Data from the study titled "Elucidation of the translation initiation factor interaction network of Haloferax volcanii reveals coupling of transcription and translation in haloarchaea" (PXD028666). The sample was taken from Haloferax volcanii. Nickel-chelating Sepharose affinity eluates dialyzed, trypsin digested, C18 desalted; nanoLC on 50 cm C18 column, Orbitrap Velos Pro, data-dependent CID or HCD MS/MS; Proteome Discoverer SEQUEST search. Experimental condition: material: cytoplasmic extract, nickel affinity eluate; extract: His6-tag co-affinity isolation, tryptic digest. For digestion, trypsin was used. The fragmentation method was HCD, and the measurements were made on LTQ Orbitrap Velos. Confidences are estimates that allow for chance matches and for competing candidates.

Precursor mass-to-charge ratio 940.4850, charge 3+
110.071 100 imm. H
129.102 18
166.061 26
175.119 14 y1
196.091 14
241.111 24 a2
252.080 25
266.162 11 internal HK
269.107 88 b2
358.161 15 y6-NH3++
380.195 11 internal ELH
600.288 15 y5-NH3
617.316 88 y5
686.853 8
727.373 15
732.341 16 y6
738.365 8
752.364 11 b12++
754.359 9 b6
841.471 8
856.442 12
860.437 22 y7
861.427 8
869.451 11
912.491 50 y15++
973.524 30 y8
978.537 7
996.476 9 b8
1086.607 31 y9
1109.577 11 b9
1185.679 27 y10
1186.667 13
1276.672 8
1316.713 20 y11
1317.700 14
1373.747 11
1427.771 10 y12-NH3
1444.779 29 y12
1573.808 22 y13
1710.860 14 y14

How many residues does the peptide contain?
23 residues long.

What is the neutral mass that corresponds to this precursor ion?
2818.433 Da, which is the difference m/z − 1.00728 multiplied by 3.

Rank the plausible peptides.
{"MHKDELLELHEQMVIIKDHFSAR": "99%"}

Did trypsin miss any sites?
After K3 and K17; 2 in total.